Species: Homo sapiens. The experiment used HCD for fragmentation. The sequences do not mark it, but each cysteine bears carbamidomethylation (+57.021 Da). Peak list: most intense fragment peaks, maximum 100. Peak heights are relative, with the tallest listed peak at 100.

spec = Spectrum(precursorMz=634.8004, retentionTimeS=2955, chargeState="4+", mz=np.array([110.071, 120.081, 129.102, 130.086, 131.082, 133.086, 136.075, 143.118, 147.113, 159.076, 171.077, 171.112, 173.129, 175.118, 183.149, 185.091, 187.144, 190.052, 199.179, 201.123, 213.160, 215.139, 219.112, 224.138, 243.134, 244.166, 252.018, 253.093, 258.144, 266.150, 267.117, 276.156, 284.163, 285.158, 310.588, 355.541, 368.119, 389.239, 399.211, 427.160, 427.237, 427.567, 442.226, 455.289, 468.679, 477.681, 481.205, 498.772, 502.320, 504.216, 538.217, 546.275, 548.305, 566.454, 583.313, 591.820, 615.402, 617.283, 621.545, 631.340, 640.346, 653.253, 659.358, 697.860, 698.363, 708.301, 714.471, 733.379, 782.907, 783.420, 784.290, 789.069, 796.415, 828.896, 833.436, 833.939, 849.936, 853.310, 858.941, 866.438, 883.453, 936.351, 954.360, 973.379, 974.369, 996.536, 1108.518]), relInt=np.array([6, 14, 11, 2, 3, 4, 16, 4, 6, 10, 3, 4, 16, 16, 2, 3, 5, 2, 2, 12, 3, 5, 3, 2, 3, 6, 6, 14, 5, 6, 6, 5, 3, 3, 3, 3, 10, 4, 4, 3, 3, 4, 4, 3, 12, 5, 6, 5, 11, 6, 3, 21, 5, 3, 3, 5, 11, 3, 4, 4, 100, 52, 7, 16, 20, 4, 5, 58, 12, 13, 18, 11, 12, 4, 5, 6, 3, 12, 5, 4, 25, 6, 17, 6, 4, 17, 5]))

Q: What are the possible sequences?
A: DHDLGDMSTVADPSVISHLFSHR (99%)

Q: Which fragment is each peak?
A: 175.118 (y_1), 399.211 (y_3), 546.275 (y_4), 659.358 (y_5), 796.415 (y_6), 266.150 (y_6^3), 883.453 (y_7), 442.226 (y_7^2), 996.536 (y_8), 498.772 (y_8^2), 548.305 (y_9^2), 591.820 (y_10^2), 640.346 (y_11^2), 427.237 (y_11^3), 697.860 (y_12^2), 733.379 (y_13^2), 782.907 (y_14^2), 833.436 (y_15^2), 253.093 (b_2), 368.119 (b_3), 481.205 (b_4), 538.217 (b_5), 653.253 (b_6), 784.290 (b_7), 583.313 (y_10-NH3^2), 631.340 (y_11-H2O^2), 853.310 (b_8-H2O), 427.160 (b_8-H2O^2), 954.360 (b_9-H2O), 477.681 (b_9-H2O^2), 143.118 (internal LG-CO), 171.112 (internal LG), 173.129 (internal TV-CO), 185.091 (internal PS), 201.123 (internal TV), 213.160 (internal VI), 110.071 (imm(H)), 120.081 (imm(F)), 427.567 (y_11^3 M+1), 698.363 (y_12^2 M+1), 833.939 (y_15^2 M+1)